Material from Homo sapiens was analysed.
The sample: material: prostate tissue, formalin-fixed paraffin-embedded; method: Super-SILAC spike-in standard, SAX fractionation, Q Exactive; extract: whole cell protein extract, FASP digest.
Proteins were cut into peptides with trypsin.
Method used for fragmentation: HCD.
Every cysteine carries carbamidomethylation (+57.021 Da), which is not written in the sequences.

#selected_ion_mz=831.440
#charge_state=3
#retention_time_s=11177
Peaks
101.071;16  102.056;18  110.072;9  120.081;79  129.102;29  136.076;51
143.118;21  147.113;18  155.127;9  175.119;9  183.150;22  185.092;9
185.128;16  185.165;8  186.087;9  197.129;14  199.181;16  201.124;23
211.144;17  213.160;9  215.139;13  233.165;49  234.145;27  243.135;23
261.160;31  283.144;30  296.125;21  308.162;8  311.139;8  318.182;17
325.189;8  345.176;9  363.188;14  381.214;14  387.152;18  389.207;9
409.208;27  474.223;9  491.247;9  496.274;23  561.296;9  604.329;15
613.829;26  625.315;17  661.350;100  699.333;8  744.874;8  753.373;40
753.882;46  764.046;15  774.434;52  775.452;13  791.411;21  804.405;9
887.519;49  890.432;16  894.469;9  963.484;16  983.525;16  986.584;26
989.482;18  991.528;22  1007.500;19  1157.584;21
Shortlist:
1. FLGATTDTTVLEAN(+0.98)AVLLGIQESK: 70%
2. FLGATTDTTVLEANAVLLGIQESK with an M+1 precursor: 25%
Deamidation and a 13C precursor both add about 1 Da.
Protein's organism: Homo sapiens | Measured neutral mass: 2491.298 Da
Ion assignments, taking the likeliest candidate: y6 (661.35); imm. F (120.08); y7 (774.43); a2 (233.17); y8 (887.52); b2 (261.16); y1-H2O (129.10); y2 (234.15); y12-NH3²⁺ (613.83); y9 (986.58); int LE (243.14); int TV (201.12); b10 (1007.50); imm. E (102.06); int EAN(+0.98)A (387.15); y1 (147.11); b10-H2O (989.48); b3 (318.18); imm. Q (101.07); b9-H2O (890.43); y5 (604.33); y3 (363.19); int LE-CO (215.14); y4 (491.25); int VL (213.16); y3-H2O (345.18); y4-NH3 (474.22); int VL-CO (185.17)